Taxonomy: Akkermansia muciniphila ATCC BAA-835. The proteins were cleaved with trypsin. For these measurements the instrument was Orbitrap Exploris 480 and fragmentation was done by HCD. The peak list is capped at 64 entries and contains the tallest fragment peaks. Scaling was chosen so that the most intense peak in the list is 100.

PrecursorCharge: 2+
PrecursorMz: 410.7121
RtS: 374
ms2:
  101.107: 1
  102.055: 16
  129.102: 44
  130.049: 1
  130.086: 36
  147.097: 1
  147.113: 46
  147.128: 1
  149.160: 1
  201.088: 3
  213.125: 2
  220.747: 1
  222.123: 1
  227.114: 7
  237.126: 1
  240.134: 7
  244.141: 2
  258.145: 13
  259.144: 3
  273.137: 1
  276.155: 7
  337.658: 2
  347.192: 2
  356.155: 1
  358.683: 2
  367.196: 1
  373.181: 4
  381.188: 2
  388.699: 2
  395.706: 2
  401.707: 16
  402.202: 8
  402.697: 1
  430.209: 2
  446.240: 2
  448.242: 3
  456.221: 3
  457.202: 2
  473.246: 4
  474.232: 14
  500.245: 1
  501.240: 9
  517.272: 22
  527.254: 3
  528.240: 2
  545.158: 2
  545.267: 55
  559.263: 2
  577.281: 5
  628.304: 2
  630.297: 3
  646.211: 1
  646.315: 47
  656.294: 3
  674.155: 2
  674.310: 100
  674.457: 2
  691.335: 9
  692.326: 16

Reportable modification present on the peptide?
Nope.

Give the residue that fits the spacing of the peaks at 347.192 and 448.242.
Gap: 101.050 | Match: threonine (T) | Residue mass: 101.048

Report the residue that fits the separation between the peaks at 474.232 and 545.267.
With a residue mass of 71.037, alanine (A) matches the gap of 71.035.

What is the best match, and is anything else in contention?
SRETAEK [almost certain, 99%]

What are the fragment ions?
[(147.113, "y1"), (276.155, "y2"), (347.192, "y3"), (448.242, "y4"), (577.281, "y5"), (367.196, "y6++"), (244.141, "b2"), (373.181, "b3"), (474.232, "b4"), (545.267, "b5"), (273.137, "b5++"), (674.310, "b6"), (337.658, "b6++"), (129.102, "y1-H2O"), (130.086, "y1-NH3"), (258.145, "y2-H2O"), (559.263, "y5-H2O"), (358.683, "y6-NH3++"), (227.114, "b2-NH3"), (356.155, "b3-NH3"), (456.221, "b4-H2O"), (457.202, "b4-NH3"), (527.254, "b5-H2O"), (528.240, "b5-NH3"), (656.294, "b6-H2O"), (517.272, "a5"), (646.315, "a6"), (401.707, "precursor-H2O++"), (402.202, "precursor-NH3++"), (201.088, "internal-AE"), (101.107, "imm K"), (102.055, "imm E")]

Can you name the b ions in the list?
b2, b3, b4, b5 and b6.